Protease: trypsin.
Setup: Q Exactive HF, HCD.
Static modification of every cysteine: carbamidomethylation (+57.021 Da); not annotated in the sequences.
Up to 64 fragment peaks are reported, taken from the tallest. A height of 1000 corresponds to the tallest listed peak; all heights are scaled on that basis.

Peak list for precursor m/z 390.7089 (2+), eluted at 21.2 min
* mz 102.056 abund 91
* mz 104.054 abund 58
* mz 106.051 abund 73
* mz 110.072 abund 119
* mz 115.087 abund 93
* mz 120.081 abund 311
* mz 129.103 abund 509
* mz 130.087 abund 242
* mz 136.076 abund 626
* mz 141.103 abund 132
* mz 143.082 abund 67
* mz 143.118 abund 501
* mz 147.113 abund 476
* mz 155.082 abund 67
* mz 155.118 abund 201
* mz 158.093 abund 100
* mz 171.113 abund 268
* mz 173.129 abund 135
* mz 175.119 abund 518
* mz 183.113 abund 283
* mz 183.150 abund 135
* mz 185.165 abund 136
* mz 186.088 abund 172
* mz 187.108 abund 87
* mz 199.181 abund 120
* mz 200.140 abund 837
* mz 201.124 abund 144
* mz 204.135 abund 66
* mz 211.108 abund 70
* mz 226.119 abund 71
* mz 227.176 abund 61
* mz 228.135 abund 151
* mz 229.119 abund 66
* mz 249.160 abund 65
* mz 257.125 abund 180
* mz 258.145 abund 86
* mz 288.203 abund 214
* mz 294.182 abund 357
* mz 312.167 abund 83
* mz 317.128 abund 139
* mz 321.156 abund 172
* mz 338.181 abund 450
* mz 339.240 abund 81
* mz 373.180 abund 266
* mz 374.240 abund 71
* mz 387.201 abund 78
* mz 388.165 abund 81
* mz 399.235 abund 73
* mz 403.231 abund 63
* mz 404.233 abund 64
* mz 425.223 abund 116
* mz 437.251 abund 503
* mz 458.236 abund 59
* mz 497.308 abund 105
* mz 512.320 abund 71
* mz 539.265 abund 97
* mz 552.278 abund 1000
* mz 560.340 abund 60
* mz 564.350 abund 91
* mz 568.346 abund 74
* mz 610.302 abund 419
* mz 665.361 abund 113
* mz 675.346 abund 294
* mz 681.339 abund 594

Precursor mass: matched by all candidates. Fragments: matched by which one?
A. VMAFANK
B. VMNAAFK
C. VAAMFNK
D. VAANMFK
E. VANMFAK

D. Matched b and y ion counts: 2 for A, 3 for B, 5 for C, 7 for D and 4 for E.

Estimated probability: 99%
Interpreted peaks: 681.339 [y6]; 129.103 [y1-H2O]; 143.118 [a2]; 147.113 [y1]; 338.181 [b4-H2O]; 610.302 [y5]; 294.182 [y2]; 120.081 [Imm-F]; 171.113 [b2]; 130.087 [y1-NH3]; 257.125 [internal AAN]; 317.128 [internal ANM]; 425.223 [y3]; 539.265 [y4]; 388.165 [internal AANM]; 104.054 [Imm-M]